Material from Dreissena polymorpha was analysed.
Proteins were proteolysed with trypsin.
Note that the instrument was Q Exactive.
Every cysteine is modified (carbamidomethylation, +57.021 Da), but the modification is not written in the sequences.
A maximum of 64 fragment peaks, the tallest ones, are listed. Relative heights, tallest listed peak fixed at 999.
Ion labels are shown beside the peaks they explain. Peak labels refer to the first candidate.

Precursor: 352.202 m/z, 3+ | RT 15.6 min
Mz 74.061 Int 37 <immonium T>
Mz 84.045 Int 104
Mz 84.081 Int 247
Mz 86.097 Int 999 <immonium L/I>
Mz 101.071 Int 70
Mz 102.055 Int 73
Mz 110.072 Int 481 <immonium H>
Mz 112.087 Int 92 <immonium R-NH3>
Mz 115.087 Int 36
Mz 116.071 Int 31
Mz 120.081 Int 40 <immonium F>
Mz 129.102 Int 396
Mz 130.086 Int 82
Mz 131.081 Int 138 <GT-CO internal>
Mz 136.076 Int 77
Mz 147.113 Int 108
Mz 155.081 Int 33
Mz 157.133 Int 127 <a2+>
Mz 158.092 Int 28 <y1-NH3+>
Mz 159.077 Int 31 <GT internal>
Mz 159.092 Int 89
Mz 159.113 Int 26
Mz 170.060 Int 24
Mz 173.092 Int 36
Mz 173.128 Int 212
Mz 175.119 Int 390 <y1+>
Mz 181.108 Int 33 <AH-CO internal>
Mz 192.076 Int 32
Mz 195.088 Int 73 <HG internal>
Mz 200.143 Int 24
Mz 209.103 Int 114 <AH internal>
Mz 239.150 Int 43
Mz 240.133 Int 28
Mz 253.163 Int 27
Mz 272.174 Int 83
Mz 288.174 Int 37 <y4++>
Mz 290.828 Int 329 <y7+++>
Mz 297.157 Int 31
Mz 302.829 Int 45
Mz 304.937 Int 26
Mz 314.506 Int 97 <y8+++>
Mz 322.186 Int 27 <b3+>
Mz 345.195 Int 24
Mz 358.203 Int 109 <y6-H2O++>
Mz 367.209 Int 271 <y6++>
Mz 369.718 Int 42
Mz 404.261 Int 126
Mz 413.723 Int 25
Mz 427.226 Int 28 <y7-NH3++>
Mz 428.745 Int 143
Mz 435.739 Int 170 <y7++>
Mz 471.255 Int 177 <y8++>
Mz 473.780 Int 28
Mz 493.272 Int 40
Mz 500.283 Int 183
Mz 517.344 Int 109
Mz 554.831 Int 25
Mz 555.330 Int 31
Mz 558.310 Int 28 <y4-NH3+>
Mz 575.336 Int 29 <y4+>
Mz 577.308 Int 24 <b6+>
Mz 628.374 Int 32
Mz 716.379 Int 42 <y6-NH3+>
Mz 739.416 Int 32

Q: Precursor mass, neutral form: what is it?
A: By the relation M = (m/z − 1.00728) × 3, M is 1053.584 Da.

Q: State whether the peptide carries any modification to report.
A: No, nothing to report.

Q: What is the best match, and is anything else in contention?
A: IAHGTPFRR - 0.98